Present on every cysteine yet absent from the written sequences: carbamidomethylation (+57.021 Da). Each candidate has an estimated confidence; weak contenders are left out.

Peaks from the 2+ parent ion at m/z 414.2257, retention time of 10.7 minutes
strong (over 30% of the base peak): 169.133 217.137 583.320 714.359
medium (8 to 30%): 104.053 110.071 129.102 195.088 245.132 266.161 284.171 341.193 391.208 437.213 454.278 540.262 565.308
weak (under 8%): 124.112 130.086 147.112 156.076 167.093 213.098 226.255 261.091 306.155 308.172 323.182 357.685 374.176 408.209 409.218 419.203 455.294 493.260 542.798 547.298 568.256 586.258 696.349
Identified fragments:
217.137: a_2
714.359: y_6
583.320: y_5
565.308: y_5-H2O
454.278: y_4
110.071: imm H
284.171: y_2
341.193: y_3
129.102: y_1-H2O
437.213: int ELGH
245.132: b_2
195.088: int GH
104.053: imm M
266.161: y_2-H2O
167.093: int GH-CO
308.172: int LGH
696.349: y_6-H2O
147.112: y_1
261.091: int ME
357.685: y_6(2+)
323.182: y_3-H2O
374.176: b_3
130.086: y_1-NH3
Putative peptide: LMELGHK
Certainty: 0.99
Molecular formula: C36H62N10O10S; Theoretical neutral mass: 826.4371 Da; Explained intensity: 68%; Bonds covered: 6 of 6

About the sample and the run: The protein sample was treated with trypsin for digestion. Measured on Orbitrap Exploris 480.